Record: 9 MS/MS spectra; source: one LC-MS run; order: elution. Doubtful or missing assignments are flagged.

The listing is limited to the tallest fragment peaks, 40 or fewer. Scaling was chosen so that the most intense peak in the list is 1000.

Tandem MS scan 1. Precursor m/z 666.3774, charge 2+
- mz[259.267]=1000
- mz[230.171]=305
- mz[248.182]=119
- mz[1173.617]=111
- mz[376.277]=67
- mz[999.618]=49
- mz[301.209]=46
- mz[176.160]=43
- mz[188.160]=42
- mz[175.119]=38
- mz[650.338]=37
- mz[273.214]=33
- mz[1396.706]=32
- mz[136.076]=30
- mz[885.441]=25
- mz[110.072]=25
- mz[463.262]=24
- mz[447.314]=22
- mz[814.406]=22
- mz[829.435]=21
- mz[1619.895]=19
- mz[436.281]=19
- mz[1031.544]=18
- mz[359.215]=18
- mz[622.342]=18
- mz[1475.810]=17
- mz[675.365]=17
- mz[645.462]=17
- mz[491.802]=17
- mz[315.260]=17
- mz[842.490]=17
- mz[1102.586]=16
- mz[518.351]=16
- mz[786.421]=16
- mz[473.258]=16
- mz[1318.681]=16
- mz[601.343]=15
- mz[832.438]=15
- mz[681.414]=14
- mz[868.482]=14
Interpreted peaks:
136.076  imm(Y)
230.171  whole tag
273.214  a1
301.209  b1
376.277  y1
436.281  a2
447.314  y2
518.351  y3
622.342  a4
650.338  b4
681.414  y4
Candidate: [TMT6plex]-AYGEYAAK[TMT6plex] picked at isotope +1 [high, 85%]

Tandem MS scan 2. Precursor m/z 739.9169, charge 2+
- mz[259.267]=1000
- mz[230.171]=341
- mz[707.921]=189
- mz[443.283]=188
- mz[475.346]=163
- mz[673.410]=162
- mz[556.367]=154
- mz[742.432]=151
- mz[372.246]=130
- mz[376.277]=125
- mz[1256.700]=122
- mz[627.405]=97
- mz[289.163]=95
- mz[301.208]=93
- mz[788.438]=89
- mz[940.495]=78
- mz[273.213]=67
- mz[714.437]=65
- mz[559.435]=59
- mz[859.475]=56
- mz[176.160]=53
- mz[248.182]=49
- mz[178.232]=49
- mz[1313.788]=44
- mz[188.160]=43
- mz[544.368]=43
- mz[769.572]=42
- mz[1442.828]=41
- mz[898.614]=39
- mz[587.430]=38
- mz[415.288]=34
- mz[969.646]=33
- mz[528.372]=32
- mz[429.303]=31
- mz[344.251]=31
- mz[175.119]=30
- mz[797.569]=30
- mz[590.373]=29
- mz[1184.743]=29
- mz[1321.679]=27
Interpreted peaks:
230.171  whole tag
273.213  a1
301.208  b1
344.251  a2
372.246  b2
376.277  y1
415.288  a3
443.283  b3
475.346  y2
528.372  a4
556.367  b4
590.373  y3
627.405  b5
673.410  y4-CH4SO
707.921  p-CH4SO++
714.437  a6
742.432  b6
788.438  y5-CH4SO
859.475  y6-CH4SO
940.495  b8-CH4SO
Candidate: [TMT6plex]-AAALAN[Deamidated]M[Oxidation]DVK[TMT6plex] [very high, 99%]

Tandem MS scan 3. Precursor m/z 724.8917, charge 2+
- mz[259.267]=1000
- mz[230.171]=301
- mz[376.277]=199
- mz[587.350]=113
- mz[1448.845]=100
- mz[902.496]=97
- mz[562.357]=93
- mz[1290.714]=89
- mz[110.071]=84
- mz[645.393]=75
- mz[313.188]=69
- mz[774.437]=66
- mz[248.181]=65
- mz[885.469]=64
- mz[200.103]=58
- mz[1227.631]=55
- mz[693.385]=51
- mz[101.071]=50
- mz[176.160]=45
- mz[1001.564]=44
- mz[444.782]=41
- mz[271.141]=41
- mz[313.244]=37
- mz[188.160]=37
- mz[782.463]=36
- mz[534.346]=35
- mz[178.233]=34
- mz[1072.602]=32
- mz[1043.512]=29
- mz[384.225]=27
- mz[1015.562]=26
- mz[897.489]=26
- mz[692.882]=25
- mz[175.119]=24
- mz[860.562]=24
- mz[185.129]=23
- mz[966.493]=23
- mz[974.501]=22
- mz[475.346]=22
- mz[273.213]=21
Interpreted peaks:
101.071  imm(Q)
185.129  b2
230.171  whole tag
313.188  b3
376.277  y1
384.225  b4
562.357  y2
645.393  y3-CH4SO
774.437  y4-CH4SO
902.496  y5-CH4SO
966.493  y5
1001.564  y6-CH4SO
1072.602  y7-CH4SO
Candidate: IAQAVQEM[Oxidation]WK[TMT6plex] [moderate, 70%]; LAQAVQEM[Oxidation]WK[TMT6plex] [very low, 20%]
The sequence fits with Ile and with Leu.

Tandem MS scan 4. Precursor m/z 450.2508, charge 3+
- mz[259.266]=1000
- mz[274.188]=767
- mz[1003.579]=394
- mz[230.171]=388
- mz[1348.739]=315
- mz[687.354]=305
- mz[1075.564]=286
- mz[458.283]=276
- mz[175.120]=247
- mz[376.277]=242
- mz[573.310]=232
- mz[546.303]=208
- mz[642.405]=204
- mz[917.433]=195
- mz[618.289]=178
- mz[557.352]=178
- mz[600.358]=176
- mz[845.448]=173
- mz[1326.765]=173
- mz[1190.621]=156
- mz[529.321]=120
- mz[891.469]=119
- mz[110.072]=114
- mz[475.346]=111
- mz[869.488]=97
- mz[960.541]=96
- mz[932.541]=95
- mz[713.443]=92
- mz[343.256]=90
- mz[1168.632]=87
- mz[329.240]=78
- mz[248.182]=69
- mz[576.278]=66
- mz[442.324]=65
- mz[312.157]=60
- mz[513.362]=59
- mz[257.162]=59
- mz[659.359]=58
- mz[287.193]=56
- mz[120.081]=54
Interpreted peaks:
175.120  y1
230.171  whole tag
257.162  y2-NH3
274.188  y2
343.256  b1
458.283  b2
529.321  b3
600.358  b4
713.443  b5
891.469  y8
1075.564  b8
1348.739  p
Candidate: [TMT6plex]-LDAALPQDVR, carrying a sodium ion in place of a proton (+21.982 Da) at an undetermined site [high, 90%]

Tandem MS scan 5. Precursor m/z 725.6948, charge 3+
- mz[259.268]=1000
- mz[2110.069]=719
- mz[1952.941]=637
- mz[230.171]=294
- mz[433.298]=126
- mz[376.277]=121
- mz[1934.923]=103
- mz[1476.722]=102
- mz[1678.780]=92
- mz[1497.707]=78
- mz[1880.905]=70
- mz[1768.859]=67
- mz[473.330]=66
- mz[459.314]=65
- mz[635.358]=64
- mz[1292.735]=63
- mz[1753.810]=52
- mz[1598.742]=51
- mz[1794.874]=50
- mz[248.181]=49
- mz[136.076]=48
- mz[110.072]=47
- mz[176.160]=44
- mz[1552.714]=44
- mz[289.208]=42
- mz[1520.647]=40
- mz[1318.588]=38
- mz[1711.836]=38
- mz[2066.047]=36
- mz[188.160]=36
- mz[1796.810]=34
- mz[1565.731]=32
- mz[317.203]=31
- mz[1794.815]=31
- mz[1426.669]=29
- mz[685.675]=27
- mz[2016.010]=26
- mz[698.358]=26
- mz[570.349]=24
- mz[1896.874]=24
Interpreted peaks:
136.076  imm(Y)
230.171  whole tag
289.208  a1
317.203  b1
376.277  y1
433.298  y2
635.358  y4
1426.669  y11
1476.722  b12-CH4SO
1497.707  y12
1598.742  y13
1678.780  b14-CH4SO
1711.836  y14
1794.874  y15-CH4SO
Candidate: [TMT6plex]-SM[Oxidation]ITASYGYALDSDGK[TMT6plex] and a sodium ion in place of a proton (+21.982 Da), position not fixed by the fragments [low, 40%]

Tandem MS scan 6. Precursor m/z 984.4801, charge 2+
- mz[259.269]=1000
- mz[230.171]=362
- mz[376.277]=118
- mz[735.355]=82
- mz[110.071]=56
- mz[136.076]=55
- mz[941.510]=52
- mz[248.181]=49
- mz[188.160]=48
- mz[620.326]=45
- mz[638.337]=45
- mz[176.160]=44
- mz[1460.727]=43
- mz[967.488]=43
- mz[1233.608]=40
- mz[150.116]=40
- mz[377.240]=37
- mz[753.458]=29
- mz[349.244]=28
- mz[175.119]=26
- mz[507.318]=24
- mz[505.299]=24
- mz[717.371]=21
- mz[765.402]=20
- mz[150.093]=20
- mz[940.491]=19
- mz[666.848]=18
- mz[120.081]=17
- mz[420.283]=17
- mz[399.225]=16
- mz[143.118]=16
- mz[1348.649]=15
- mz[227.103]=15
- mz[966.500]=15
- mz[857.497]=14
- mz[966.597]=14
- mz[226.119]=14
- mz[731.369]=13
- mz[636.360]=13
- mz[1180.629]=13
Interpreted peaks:
120.081  imm(F)
136.076  imm(Y)
230.171  whole tag
349.244  a1
376.277  y1
377.240  b1
505.299  b2
507.318  y2
620.326  b3
636.360  y3
735.355  b4
765.402  y4
1233.608  y8
Candidate: [TMT6plex]-FQDN[Deamidated]GYTFEEMK[TMT6plex] [high, 90%]

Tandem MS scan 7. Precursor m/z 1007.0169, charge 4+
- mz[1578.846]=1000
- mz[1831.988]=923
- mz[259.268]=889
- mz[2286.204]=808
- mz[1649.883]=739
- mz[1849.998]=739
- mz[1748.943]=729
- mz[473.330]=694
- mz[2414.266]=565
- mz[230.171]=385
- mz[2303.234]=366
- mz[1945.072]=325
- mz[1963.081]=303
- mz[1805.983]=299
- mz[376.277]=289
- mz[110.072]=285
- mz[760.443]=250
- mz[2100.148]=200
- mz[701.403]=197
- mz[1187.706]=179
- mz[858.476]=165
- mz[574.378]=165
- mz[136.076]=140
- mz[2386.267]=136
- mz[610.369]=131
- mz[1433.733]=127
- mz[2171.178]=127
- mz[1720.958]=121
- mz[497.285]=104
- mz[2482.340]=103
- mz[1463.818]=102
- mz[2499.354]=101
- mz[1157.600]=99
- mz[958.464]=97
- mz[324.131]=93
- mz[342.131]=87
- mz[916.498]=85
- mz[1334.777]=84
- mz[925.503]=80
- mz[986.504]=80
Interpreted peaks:
110.072  imm(H)
230.171  whole tag
324.131  internal HAD
376.277  y1
473.330  y2
574.378  y3
701.403  b5
760.443  y5
916.498  b13-H2O++
925.503  b13++
986.504  y7-NH3
1157.600  y9-CH4SO
1187.706  b7
1334.777  b8
1463.818  b9
1578.846  b10
1649.883  b11
1720.958  a12
1748.943  b12
1831.988  b13-H2O
1849.998  b13
1945.072  b14-H2O
1963.081  b14
2100.148  b15
2171.178  b16
2286.204  b17
2386.267  a18
2414.266  b18
Candidate: [TMT6plex]-VSLGDK[TMT6plex]EFEDAVTIHADQIFEAM[Oxidation]QN[Deamidated]GETPK[TMT6plex] picked at isotope +1 [high, 85%]

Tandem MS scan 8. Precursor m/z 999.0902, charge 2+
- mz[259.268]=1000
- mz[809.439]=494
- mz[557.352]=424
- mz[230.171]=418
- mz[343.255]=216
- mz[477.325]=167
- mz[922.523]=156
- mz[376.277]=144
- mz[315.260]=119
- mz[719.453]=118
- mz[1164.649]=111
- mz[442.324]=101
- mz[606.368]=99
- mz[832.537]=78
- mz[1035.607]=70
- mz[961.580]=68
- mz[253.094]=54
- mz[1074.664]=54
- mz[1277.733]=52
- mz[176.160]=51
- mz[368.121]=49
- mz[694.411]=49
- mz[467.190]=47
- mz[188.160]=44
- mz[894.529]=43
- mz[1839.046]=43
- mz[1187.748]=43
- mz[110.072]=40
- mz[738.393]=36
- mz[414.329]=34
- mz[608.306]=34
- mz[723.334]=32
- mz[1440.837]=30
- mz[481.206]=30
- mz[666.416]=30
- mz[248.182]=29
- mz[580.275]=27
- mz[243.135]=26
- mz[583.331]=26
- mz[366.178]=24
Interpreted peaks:
110.072  imm(H)
230.171  whole tag
243.135  internal IE
253.094  internal DH
315.260  a1
343.255  b1
366.178  internal HDI
368.121  internal DHD
376.277  y1
414.329  a2
442.324  b2
467.190  internal VDHD
477.325  y2
481.206  internal DHDI
557.352  b3
606.368  y3
666.416  a4
694.411  b4
719.453  y4
809.439  b5
832.537  y5
894.529  a6
922.523  b6
961.580  y6
1035.607  b7
1074.664  y7
1164.649  b8
1187.748  y8
1277.733  b9
Candidate: [TMT6plex]-LVDHDIIEILETK[TMT6plex] picked at isotope +1 [very high, 99%]

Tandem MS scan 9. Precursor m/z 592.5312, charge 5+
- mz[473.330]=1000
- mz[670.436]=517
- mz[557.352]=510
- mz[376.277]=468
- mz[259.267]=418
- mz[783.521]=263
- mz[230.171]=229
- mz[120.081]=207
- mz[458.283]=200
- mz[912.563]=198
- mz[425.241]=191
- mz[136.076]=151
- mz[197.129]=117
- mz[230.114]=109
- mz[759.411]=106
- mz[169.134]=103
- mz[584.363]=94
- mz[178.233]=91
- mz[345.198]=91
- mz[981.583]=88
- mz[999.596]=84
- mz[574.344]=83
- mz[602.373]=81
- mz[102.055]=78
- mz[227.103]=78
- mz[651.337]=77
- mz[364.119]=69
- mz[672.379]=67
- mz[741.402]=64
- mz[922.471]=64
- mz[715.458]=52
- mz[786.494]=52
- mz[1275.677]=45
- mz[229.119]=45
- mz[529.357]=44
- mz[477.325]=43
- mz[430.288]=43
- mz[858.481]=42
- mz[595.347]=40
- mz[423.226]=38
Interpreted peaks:
102.055  imm(E)
120.081  imm(F)
169.134  internal PV-CO
197.129  internal PV
227.103  internal PE
229.119  internal ID
230.171  whole tag
345.198  b1
364.119  internal ESM[Oxidation]
376.277  y1
423.226  internal PEPV
425.241  internal PVID
430.288  a2
458.283  b2
473.330  y2
529.357  a3
557.352  b3
584.363  y3-H2O
595.347  internal PVIDVA
602.373  y3
651.337  internal PEPVID
670.436  b4
715.458  y4
783.521  b5
786.494  y5
912.563  b6
981.583  b7-H2O
999.596  b7
1275.677  b9
Candidate: [TMT6plex]-DLVILESM[Oxidation]EFPEPVIDVAIEPK[TMT6plex] picked at isotope +1 [very high, 99%]

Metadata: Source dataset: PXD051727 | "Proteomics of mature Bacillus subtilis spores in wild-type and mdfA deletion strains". The sample was taken from Bacillus subtilis PY79. Sample conditions: strain: PY79; material: mature spores; extract: high pH reversed-phase peptide fraction; fraction: 3. The proteins underwent trypsin digestion. Acquisition instrument: Orbitrap Fusion.